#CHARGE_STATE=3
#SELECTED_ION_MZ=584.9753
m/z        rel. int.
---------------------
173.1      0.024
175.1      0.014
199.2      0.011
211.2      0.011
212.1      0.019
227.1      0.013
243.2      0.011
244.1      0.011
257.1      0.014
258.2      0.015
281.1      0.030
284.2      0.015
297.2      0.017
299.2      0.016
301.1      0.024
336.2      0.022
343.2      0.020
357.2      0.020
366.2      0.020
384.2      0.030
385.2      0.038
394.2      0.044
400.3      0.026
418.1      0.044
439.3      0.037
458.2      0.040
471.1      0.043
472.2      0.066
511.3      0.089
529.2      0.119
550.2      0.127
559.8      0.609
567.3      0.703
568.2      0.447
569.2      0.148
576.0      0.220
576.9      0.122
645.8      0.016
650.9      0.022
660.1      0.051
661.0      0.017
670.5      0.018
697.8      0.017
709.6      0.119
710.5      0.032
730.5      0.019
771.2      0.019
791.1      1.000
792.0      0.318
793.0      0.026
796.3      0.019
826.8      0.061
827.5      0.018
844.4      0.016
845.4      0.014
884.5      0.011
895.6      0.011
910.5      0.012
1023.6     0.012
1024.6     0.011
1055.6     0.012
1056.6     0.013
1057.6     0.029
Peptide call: TAYVDVFINWFHIK, 99%
Chemical formula: C87H121N19O20
Monoisotopic mass: 1751.9035 Da
Precursor mass error: +0.3 ppm
Bond coverage: 5 of 13
Order not fixed by the main ion series: V6-K14
Peaks accounted for: 173.1 b2 | 336.2 b3 | 550.2 b5 | 650.9 y10-H2O^2 | 660.1 y10^2 | 709.6 y11^2 | 791.1 y12^2 | 826.8 y13^2

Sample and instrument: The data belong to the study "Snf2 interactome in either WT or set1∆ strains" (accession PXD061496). Sample species: Saccharomyces cerevisiae. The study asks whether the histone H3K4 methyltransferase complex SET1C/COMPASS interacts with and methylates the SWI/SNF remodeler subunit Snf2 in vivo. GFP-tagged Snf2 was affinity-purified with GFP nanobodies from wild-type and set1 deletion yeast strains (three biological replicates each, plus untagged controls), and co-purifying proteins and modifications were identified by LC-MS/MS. Recorded for this sample: material: Snf2-GFP affinity purification; extract: GFP nanobody pull-down, in-gel trypsin digest. Proteins were cut into peptides with trypsin. The mass spectrometer was Orbitrap Fusion. Fragment masses are of low resolution, good to about 0.5 m/z.